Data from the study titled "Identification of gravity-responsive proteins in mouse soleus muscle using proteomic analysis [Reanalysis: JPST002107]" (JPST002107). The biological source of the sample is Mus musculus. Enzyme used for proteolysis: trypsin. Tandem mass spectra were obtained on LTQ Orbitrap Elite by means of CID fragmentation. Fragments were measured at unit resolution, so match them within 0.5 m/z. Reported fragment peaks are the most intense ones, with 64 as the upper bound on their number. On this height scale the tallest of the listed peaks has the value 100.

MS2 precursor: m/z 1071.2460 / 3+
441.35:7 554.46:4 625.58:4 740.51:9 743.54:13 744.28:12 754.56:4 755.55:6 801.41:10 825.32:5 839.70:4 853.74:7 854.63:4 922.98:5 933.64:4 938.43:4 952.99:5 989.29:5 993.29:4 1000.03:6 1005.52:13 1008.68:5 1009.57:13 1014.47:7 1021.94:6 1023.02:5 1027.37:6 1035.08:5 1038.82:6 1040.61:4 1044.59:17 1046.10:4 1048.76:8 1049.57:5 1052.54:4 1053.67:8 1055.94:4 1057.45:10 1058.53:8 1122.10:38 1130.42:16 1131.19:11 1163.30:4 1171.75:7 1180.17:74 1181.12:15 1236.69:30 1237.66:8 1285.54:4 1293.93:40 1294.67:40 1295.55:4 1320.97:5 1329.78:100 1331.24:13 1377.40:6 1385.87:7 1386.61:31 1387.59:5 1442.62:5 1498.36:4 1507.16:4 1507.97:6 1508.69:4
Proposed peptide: VVELLADIVQNSSLEDSQ(+0.98)IEKERDVILR (prob. 20%); or VVELLADIVQN(+0.98)SSLEDSQIEKERDVILR (prob. 5%); or another sequence or form (prob. 75%)
Positional isomers that this scan does not fully resolve.
What each peak is for the leading candidate:
441.35 7 b4
554.46 4 b5
625.58 4 b6
740.51 9 b7
743.54 13 ?
744.28 12 y12++
754.56 4 ?
755.55 6 ?
801.41 10 y13++
825.32 5 ?
839.70 4 ?
853.74 7 ?
854.63 4 ?
922.98 5 ?
933.64 4 ?
938.43 4 ?
952.99 5 ?
989.29 5 ?
993.29 4 ?
1000.03 6 ?
1005.52 13 y26+++
1008.68 5 ?
1009.57 13 y17++
1014.47 7 ?
1021.94 6 ?
1023.02 5 ?
1027.37 6 ?
1035.08 5 ?
1038.82 6 ?
1040.61 4 ?
1044.59 17 ?
1046.10 4 ?
1048.76 8 ?
1049.57 5 ?
1052.54 4 ?
1053.67 8 ?
1055.94 4 ?
1057.45 10 y18-H2O++
1058.53 8 ?
1122.10 38 ?
1130.42 16 y19++
1131.19 11 ?
1163.30 4 ?
1171.75 7 ?
1180.17 74 y20++
1181.12 15 ?
1236.69 30 y21++
1237.66 8 ?
1285.54 4 ?
1293.93 40 y22++
1294.67 40 ?
1295.55 4 ?
1320.97 5 ?
1329.78 100 y23++
1331.24 13 ?
1377.40 6 ?
1385.87 7 ?
1386.61 31 y24++
1387.59 5 ?
1442.62 5 ?
1498.36 4 ?
1507.16 4 ?
1507.97 6 ?
1508.69 4 ?